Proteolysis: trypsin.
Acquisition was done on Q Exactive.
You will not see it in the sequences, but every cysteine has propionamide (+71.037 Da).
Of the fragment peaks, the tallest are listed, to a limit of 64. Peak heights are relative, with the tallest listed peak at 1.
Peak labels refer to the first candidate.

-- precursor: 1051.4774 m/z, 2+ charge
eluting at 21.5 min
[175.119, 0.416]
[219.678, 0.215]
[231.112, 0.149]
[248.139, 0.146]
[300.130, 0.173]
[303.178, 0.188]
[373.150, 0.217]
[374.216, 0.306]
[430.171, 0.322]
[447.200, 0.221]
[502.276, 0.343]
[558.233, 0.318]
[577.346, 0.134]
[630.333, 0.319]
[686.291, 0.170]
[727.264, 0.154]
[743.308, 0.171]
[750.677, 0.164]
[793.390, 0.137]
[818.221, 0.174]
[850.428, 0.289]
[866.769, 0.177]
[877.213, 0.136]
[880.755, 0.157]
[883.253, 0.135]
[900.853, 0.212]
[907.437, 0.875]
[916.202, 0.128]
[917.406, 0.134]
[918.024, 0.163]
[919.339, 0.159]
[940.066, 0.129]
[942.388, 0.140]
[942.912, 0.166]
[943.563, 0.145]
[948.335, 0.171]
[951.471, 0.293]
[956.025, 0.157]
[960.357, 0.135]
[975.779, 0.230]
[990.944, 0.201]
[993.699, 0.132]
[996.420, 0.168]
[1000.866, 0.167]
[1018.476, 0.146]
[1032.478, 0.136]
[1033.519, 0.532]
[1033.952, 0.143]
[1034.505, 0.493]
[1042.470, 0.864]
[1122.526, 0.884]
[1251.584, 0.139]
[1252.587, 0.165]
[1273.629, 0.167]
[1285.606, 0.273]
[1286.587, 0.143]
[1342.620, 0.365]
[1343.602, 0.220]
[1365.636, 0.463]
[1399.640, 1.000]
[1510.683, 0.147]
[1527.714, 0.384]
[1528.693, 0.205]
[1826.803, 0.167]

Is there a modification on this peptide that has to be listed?
Nope.

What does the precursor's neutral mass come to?
2100.940 Da. Working: subtract the proton mass 1.00728 from the m/z, then multiply by 2.

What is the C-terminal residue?
The residue is arginine (R).

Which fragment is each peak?
| m/z | ion |
|---|---|
| 175.119 | y1 |
| 303.178 | y2 |
| 374.216 | y3 |
| 502.276 | y4 |
| 630.333 | y5 |
| 793.390 | y6 |
| 850.428 | y7 |
| 907.437 | y8 |
| 1122.526 | y10 |
| 1285.606 | y11 |
| 1342.620 | y12 |
| 1399.640 | y13 |
| 1527.714 | y14 |
| 1826.803 | y18 |
| 447.200 | b5 |
| 1018.476 | y9-NH3 |
| 1510.683 | y14-NH3 |
| 373.150 | b4-NH3 |
| 430.171 | b5-NH3 |
| 558.233 | b6-NH3 |
| 686.291 | b7-NH3 |
| 743.308 | b8-NH3 |
| 248.139 | a2 |
| 1042.470 | prec-H2O²⁺ |
| 300.130 | internal GGGQ |

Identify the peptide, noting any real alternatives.
QFGGGQQGGYSQGGYQQAQR
Estimated probability: 0.99